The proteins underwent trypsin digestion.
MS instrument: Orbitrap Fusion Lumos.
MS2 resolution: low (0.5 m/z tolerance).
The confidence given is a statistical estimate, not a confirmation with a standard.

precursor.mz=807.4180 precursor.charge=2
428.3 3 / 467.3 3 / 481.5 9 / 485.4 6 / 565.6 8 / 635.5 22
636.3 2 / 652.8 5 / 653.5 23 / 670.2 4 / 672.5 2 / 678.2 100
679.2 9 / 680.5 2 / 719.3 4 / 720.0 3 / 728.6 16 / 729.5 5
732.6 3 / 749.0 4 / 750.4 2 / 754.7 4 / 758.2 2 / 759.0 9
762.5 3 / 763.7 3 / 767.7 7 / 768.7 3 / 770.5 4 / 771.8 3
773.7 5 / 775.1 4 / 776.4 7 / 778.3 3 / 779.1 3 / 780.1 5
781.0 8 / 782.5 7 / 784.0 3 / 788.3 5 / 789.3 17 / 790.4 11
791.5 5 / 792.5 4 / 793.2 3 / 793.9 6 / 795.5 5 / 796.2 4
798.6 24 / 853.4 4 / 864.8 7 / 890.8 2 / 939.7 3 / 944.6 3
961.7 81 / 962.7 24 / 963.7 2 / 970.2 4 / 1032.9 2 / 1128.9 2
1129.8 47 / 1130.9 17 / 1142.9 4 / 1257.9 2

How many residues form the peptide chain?
Residue count: 16.

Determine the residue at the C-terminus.
Residue: arginine (R).

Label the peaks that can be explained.
mz,ion
767.7,y7
864.8,y8 +P
961.7,y9 +P
481.5,y9 2+
1032.9,y10 +A
1129.8,y11 +P
1257.9,y12 +Q
678.2,y13 2+ +P
728.6,y14 2+ +T
485.4,b5
653.5,b7 +PA
467.3,b5-H2O
635.5,b7-H2O
732.6,b8-H2O
565.6,b6-NH3 or y11 2+
798.6,precursor-H2O 2+
768.7,y7 M+1
962.7,y9 M+1
1130.9,y11 M+1

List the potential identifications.
SATPQPAPPPPPATER 0.99

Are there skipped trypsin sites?
Missed sites: 0.

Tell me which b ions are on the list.
b5 and b7.

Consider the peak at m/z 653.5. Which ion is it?
The ion observed at m/z 653.5 is b7. It represents the first 7 residues (SATPQPA), charge 1+.